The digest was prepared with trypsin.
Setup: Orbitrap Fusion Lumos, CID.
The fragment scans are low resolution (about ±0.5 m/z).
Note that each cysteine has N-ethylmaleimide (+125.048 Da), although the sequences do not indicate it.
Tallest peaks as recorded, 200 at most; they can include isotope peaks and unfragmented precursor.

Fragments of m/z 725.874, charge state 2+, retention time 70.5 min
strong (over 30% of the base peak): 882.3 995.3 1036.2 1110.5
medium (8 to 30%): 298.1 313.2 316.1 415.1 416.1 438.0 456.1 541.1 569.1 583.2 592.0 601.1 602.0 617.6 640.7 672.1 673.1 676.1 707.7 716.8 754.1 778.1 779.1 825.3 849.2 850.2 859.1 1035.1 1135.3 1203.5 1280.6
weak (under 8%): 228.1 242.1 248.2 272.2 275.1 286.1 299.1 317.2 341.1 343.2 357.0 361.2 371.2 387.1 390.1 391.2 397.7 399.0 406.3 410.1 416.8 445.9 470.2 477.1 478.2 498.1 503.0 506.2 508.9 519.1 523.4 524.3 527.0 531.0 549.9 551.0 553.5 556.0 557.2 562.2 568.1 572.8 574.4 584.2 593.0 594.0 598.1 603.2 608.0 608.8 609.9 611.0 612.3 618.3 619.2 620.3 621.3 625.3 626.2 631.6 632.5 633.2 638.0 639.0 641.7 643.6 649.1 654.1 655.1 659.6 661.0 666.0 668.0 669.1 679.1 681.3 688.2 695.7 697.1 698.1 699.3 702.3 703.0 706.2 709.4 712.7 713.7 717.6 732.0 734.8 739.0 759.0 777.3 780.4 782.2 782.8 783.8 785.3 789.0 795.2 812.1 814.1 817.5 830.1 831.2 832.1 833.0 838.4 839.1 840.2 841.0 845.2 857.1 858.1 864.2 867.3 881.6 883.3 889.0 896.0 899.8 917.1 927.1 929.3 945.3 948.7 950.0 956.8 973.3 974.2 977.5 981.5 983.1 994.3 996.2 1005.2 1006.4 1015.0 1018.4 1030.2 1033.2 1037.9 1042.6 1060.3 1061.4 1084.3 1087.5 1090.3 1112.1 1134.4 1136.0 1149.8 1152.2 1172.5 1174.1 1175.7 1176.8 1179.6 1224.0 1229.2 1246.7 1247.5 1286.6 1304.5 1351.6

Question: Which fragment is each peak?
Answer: [(361.2, "y3"), (754.1, "y6"), (825.3, "y7"), (882.3, "y8"), (995.3, "y9"), (1110.5, "y10"), (1280.6, "y12"), (640.7, "y12(2+)"), (676.1, "y13(2+)"), (228.1, "b3"), (341.1, "b4"), (456.1, "b5"), (569.1, "b6"), (626.2, "b7"), (812.1, "b9"), (1090.3, "b11"), (1203.5, "b12"), (1304.5, "b13"), (438.0, "b5-18"), (313.2, "a4"), (541.1, "a6"), (716.8, "parent-18(2+)"), (883.3, "y8 iso1"), (996.2, "y9 iso1")]

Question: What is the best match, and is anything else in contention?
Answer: VAGLDIGADDYITK
Confidence in the match: 99%
Lower-ranked matches: none found

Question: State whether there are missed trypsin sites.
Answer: No, none.

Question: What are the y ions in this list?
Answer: y3, y6, y7, y8, y9, y10, y12 and y13.